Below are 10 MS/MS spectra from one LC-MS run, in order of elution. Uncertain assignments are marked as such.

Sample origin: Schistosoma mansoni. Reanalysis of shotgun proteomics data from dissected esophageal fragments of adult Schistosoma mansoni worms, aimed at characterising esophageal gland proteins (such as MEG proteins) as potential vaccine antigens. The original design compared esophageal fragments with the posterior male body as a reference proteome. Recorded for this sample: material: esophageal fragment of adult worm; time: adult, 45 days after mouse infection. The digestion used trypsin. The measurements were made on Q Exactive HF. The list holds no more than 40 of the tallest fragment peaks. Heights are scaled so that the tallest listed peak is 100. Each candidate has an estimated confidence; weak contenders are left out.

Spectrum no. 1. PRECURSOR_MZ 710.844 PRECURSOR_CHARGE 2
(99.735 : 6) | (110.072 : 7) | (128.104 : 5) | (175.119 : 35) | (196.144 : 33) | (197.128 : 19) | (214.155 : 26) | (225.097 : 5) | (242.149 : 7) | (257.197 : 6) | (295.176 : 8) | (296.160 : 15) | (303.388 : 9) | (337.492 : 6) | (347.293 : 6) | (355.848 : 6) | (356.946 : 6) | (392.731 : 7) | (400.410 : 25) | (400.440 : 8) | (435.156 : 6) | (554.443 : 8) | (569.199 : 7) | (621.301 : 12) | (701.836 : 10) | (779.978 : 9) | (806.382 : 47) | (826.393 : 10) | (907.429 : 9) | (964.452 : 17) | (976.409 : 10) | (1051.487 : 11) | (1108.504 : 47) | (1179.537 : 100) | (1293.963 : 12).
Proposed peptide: QLAGSGTGQSLMDR - very strong
From protein: Putative phosphatidylinositol-binding clathrin assembly protein (A0A3Q0KRJ1)
Annotated peaks: y(1) 175.119; a(2) 214.155; b(2) 242.149; b(3)-H2O 295.176; b(3)-NH3 296.160; y(5) 621.301; parent-H2O(2+) 701.836; y(7) 806.382; y(8) 907.429; y(9) 964.452; y(10) 1051.487; y(11) 1108.504; y(12) 1179.537

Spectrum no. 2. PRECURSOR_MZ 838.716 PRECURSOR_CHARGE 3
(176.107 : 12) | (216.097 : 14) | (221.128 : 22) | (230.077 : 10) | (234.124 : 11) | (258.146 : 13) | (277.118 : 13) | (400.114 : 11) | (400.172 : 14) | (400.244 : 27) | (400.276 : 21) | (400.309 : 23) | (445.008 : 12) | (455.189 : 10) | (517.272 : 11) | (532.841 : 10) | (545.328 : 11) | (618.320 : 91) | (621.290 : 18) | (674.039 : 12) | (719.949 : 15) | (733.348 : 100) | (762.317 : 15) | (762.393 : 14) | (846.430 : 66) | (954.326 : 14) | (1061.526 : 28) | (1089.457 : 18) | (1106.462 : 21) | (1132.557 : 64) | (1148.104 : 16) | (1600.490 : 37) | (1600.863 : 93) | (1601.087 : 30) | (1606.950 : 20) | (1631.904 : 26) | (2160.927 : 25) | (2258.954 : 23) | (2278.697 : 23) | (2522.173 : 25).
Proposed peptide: FTDKEQQDNFEASQLDTNQQK - strong
From protein: Putative cation efflux protein/ zinc transporter (A0A3Q0KHC1)
Annotated peaks: internal SQ 216.097; a(2) 221.128; internal DN 230.077; y(2)-NH3 258.146; internal FE 277.118; y(4) 517.272; y(5) 618.320; b(5) 621.290; y(6) 733.348; b(13)-NH3(2+) 762.317; y(7) 846.430; y(9) 1061.526; b(9)-NH3 1089.457; y(10) 1132.557

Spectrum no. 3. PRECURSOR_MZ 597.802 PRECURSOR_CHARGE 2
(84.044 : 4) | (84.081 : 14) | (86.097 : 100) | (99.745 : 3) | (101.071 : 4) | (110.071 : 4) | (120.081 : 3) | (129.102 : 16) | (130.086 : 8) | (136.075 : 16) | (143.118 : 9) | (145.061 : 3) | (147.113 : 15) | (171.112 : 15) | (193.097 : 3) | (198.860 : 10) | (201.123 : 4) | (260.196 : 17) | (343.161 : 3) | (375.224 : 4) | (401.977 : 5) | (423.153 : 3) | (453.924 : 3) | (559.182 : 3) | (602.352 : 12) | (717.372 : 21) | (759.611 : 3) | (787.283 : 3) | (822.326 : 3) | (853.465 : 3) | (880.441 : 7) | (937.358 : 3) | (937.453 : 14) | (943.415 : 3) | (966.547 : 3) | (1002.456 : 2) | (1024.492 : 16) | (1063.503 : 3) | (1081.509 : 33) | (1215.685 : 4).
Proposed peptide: IGSGYDNIDIK - very strong
From protein: C-terminal-binding protein 2 (A0A3Q0KVC6)
Annotated peaks: immonium K-NH3 84.081; immonium L/I 86.097; y(1)-H2O 129.102; y(1)-NH3 130.086; immonium Y 136.075; a(2) 143.118; internal GS 145.061; y(1) 147.113; b(2) 171.112; y(2) 260.196; internal DNI 343.161; y(3) 375.224; internal SGYD 423.153; y(5) 602.352; y(6) 717.372; y(7) 880.441; y(8) 937.453; y(9) 1024.492; y(10)-H2O 1063.503; y(10) 1081.509

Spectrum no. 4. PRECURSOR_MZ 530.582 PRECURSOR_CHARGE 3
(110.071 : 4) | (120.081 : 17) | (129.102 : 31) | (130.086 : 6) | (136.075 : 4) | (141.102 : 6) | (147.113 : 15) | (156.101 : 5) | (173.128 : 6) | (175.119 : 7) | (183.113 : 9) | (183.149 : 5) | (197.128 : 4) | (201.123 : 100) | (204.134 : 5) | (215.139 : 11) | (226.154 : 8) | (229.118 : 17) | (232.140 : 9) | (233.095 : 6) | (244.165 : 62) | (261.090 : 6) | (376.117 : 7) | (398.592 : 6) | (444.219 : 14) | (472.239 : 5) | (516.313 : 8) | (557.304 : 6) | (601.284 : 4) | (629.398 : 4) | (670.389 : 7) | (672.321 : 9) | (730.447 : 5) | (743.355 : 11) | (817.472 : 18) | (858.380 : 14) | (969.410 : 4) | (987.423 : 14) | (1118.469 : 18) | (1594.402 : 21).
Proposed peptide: DLMEDAAEDKLDPK - strong
From protein: Putative syntaxin binding protein-1,2,3 (A0A3Q0KLU6)
Annotated peaks: y(1)-H2O 129.102; y(1)-NH3 130.086; y(1) 147.113; a(2) 201.123; y(2)-H2O 226.154; b(2) 229.118; internal ME-CO 233.095; y(2) 244.165; internal ME 261.090; internal MED 376.117; internal DKLD 472.239; y(12)-H2O(2+) 672.321; b(10) 1118.469

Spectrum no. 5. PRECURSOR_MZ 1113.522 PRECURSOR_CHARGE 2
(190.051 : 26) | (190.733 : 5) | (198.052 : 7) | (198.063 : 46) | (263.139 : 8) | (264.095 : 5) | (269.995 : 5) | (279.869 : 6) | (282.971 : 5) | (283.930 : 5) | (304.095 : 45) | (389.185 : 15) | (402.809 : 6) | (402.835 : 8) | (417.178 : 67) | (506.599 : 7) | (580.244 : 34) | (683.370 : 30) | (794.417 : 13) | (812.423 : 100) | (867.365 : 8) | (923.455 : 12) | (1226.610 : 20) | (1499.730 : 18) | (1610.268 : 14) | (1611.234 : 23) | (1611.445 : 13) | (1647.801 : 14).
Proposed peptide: [Acetyl]-M[Oxidation]NLYFSSVASQQPGHSSLSK - strong
From protein: PDZ domain-containing protein (A0A3Q0KF90)
Annotated peaks: b(1) 190.051; b(2) 304.095; a(3) 389.185; b(3) 417.178; b(4) 580.244; y(8)-H2O 794.417; y(8) 812.423; y(9)-NH3 923.455; y(12) 1226.610; y(15) 1499.730

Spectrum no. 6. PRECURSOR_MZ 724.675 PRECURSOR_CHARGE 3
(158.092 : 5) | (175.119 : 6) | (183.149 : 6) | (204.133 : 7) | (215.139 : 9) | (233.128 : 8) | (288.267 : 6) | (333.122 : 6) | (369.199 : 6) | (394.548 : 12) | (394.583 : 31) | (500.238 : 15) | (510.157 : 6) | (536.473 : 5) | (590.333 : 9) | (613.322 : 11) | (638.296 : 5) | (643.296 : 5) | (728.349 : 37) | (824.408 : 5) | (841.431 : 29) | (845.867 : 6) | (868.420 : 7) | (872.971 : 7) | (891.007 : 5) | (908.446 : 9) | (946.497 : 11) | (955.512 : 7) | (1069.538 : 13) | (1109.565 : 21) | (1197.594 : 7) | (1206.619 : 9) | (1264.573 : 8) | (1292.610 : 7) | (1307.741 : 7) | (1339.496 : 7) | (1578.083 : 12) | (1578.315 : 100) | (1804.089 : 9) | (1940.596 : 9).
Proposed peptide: NAM[Oxidation]AGLGTNEQDLIDIMGHR - strong
From protein: Annexin (G4VI62)
Annotated peaks: a(2) 158.092; y(1) 175.119; b(3) 333.122; y(3) 369.199; y(4) 500.238; y(5) 613.322; y(6) 728.349; y(7)-NH3 824.408; y(7) 841.431; y(9) 1069.538; y(10) 1197.594

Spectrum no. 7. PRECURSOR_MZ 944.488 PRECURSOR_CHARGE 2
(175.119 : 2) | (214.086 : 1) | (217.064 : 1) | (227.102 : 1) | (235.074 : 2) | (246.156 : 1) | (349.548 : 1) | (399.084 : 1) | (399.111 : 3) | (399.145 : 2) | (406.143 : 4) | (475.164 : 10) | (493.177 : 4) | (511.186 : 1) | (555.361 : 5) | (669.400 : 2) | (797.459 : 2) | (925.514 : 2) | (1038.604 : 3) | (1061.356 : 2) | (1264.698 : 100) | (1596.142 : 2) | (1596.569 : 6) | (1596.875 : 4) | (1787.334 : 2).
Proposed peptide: EFM[Oxidation]SLPELQQNPLVAR - very strong
Annotated peaks: y(1) 175.119; internal M[Oxidation]S-H2O 217.064; internal PE 227.102; internal M[Oxidation]S 235.074; y(2) 246.156; b(3)-H2O 406.143; b(4)-H2O 493.177; b(4) 511.186; y(5) 555.361; y(6) 669.400; y(7) 797.459; y(8) 925.514; y(9) 1038.604; y(11) 1264.698

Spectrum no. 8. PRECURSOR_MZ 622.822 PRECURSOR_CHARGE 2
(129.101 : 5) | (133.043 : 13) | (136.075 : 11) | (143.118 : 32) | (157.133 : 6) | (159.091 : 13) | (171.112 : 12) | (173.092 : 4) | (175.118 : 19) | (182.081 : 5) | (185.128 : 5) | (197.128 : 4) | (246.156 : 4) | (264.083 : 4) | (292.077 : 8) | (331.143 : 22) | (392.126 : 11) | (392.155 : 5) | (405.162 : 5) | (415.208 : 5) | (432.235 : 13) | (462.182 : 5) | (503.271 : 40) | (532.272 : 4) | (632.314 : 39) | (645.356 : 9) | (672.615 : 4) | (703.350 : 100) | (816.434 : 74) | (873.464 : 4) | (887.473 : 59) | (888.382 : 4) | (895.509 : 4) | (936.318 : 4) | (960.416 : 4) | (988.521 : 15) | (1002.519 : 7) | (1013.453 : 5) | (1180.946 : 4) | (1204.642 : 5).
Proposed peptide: ELEDLLDLER - strong
Annotated peaks: y(1) 175.118; y(4) 532.272; y(5) 645.356; y(7) 873.464
Further peaks fit a co-eluting peptide: AVC[Carbamidomethyl]MLSNTTAIAEAWAR [z=3] - b(2) 171.112; y(2) 246.156; b(3) 331.143; y(3) 432.235; b(4) 462.182; y(4) 503.271; y(5) 632.314; y(6) 703.350; y(7) 816.434; y(8) 887.473; y(9) 988.521

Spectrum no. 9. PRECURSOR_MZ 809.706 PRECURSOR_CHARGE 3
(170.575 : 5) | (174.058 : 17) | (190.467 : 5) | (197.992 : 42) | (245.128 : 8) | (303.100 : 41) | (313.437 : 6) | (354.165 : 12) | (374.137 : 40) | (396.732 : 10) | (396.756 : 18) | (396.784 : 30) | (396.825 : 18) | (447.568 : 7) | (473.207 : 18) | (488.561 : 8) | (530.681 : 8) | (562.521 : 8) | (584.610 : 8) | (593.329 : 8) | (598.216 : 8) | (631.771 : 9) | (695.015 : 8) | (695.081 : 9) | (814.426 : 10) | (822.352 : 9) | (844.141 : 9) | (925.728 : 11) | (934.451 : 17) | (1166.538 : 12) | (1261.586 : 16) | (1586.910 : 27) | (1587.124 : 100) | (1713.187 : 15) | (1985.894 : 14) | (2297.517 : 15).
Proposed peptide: [Acetyl]-MEAVANYPFTPTEPDELGFEK - strong
From protein: Putative growth factor receptor-bound protein (G4VQT2)
Annotated peaks: b(1) 174.058; b(2) 303.100; b(3) 374.137; b(4) 473.207; y(5) 593.329; y(8) 934.451; y(11) 1261.586

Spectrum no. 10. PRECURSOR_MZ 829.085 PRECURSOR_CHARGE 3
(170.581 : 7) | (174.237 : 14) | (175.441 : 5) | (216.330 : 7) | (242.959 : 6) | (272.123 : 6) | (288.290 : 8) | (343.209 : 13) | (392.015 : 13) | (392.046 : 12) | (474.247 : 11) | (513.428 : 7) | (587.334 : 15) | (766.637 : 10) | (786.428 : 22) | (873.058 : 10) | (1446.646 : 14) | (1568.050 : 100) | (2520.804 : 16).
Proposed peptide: GVDLDQLLDM[Oxidation]NLDQIAQLMPAR - weak
Annotated peaks: b(3) 272.123; y(3) 343.209; y(4) 474.247; y(5) 587.334; y(7) 786.428